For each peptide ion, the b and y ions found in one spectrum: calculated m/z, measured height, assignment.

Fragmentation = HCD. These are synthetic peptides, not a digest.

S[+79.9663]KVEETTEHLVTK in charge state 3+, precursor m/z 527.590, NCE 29
147.113 26 y1
248.160 20 y2
299.190 16 y5 2+
347.229 14 y3
414.235 8 y7 2+
460.313 17 y4
464.759 16 y8 2+
529.280 14 y9 2+
593.801 44 y10 2+
597.372 24 y5
643.335 100 y11 2+
726.414 16 y6
827.462 17 y7
928.510 17 y8
1057.552 9 y9

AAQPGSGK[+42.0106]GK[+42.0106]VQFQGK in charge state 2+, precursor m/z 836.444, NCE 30
143.081 15 b2
147.113 3 y1
204.134 18 y2
271.140 11 b3
332.193 10 y3
479.261 17 y4
512.246 2 b6
607.320 17 y5
701.378 100 y13 2+
706.388 14 y6
739.373 3 b8
876.494 3 y7
933.515 21 y8
966.500 2 b10
1065.569 2 b11
1103.621 4 y9
1160.642 9 y10
1247.674 5 y11
1304.696 6 y12
1401.749 34 y13

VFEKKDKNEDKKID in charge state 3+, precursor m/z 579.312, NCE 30
134.045 7 y1
247.144 25 b2
375.224 12 y3
431.219 4 y7 2+
438.253 9 b7 2+
495.267 30 y8 2+
503.319 10 y4
552.780 6 y9 2+
559.796 6 b9 2+
616.828 12 y10 2+
617.309 22 b10 2+
618.346 5 y5
680.875 34 y11 2+
681.357 30 b11 2+
745.396 100 y12 2+
747.388 9 y6
801.946 11 b13 2+
818.931 39 y13 2+
861.431 10 y7